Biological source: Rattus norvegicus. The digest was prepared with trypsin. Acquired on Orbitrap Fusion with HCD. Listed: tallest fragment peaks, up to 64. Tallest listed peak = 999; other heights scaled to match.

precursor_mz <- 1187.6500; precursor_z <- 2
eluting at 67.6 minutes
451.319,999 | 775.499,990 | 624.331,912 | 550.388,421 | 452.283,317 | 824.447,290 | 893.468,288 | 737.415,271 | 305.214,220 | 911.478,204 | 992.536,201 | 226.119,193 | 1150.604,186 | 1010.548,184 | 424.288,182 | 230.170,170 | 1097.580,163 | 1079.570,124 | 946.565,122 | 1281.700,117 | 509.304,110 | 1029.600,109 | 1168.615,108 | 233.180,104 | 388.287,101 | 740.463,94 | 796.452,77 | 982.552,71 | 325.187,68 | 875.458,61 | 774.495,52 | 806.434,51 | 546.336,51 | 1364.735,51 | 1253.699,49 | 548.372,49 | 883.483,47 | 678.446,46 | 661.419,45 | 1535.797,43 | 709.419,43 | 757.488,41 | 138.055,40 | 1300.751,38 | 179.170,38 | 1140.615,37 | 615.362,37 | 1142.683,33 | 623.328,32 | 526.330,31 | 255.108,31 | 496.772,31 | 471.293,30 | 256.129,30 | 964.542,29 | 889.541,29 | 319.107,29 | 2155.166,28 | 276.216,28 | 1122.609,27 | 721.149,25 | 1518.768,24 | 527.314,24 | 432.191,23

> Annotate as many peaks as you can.
451.32: y1 +K(+304.21) | 550.39: y2 +V | 678.45: y3 +Q | 775.50: y4 +P | 889.54: y5 +N | 946.57: y6 +G | 452.28: b1 +(+304.21)-F | 509.30: b2 +G | 624.33: b3 +D | 737.42: b4 +L | 824.45: b5 +S | 911.48: b6 +S | 1010.55: b7 +V | 1097.58: b8 +S | 1168.62: b9 +A | 1281.70: b10 +I | 661.42: y3-NH3 | 757.49: y4-H2O | 1029.60: y7-CH4SO | 1142.68: y8-CH4SO | 1300.75: y10-CH4SO | 806.43: b5-H2O | 893.47: b6-H2O | 992.54: b7-H2O | 1079.57: b8-H2O | 1150.60: b9-H2O | 1364.74: b11-CH4SO | 1535.80: b13-CH4SO | 424.29: a1 | 709.42: a4 | 796.45: a5 | 883.48: a6 | 982.55: a7 | 1140.62: a9 | 1253.70: a10 | 226.12: int PQ | 319.11: int M(+15.99)GN | 325.19: int PQV | 432.19: int IM(+15.99)GN | 305.21: cleaved tag

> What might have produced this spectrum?
1. (+304.21)-FGDLSSVSAIM(+15.99)GNPQVK(+304.21), 99%

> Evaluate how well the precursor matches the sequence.
The theoretical m/z is 1187.6502, which gives an error of -0.2 ppm.

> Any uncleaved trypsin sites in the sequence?
No missed cleavages.

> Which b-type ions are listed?
b1, b2, b3, b4, b5, b6, b7, b8, b9 and b10.